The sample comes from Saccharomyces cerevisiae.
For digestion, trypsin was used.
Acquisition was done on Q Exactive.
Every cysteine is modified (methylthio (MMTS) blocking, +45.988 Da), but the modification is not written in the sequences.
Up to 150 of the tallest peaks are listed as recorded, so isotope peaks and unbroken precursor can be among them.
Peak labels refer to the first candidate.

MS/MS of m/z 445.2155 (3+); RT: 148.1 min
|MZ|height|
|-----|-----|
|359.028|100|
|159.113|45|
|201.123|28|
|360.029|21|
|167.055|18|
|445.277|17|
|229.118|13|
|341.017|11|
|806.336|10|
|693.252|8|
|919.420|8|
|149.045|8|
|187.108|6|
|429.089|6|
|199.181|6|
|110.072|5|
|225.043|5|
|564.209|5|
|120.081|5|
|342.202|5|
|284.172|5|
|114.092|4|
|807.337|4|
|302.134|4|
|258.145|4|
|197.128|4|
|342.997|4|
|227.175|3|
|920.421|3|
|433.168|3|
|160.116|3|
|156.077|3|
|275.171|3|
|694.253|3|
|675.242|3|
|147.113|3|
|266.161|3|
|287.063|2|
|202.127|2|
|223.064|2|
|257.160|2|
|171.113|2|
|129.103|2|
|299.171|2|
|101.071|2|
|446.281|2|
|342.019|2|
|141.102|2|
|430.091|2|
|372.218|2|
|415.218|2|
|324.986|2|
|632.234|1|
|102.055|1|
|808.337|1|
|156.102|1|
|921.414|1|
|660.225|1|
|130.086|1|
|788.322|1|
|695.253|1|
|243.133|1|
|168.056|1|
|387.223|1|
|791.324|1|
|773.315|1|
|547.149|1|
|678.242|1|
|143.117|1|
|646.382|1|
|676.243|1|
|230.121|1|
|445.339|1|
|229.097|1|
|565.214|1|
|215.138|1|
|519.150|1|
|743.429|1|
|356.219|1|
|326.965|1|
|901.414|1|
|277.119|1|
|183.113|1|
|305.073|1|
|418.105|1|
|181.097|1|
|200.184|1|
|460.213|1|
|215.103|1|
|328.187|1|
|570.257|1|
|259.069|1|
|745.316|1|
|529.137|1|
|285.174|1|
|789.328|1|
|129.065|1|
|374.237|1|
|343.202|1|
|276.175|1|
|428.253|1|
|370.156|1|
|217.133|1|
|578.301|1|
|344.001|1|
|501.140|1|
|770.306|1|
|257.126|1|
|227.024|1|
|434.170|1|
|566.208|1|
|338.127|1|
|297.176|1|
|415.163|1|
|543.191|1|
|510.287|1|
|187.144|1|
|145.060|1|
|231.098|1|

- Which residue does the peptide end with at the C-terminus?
  It is lysine (K).

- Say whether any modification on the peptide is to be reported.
  Nope.

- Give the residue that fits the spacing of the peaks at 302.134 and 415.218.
  The step is 113.084; leucine or isoleucine (L/I) has residue mass 113.084 and matches it.

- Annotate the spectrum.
  102.055 immonium E
110.072 immonium H
129.103 y(1)-H2O
130.086 y(1)-NH3
147.113 y(1)
159.113 a(2)
160.116 a(2) isotope
187.108 b(2)
266.161 y(2)-H2O
284.172 y(2)
285.174 y(2) isotope
302.134 b(3)
328.187 int(VDI)
338.127 y(5)-H2O²⁺
342.202 int(DIL)
343.202 int(DIL) isotope
356.219 int(LLE)
387.223 a(4)
415.218 b(4)
418.105 int(MCH)
433.168 y(3)
434.170 y(3) isotope
460.213 y(7)²⁺
510.287 b(5)-H2O
547.149 int(EMCH)
564.209 y(4)
565.214 y(4) isotope
675.242 y(5)-H2O
676.243 y(5)-H2O isotope
693.252 y(5)
694.253 y(5) isotope
695.253 y(5) 2nd isotope
788.322 y(6)-H2O
789.328 y(6)-H2O isotope
806.336 y(6)
807.337 y(6) isotope
808.337 y(6) 2nd isotope
901.414 y(7)-H2O
919.420 y(7)
920.421 y(7) isotope

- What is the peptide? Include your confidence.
  SVDILLEMCHK (0.99)

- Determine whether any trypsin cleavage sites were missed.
  Zero missed sites.

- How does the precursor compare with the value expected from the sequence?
  Using the theoretical m/z of 445.2153, one obtains an error of +0.5 ppm.

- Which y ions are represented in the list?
  y1, y2, y3, y4, y5, y6 and y7.

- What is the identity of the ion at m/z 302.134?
  The peak at m/z 302.134 belongs to b(3), i.e. the first 3 residues (SVD), charge 1+.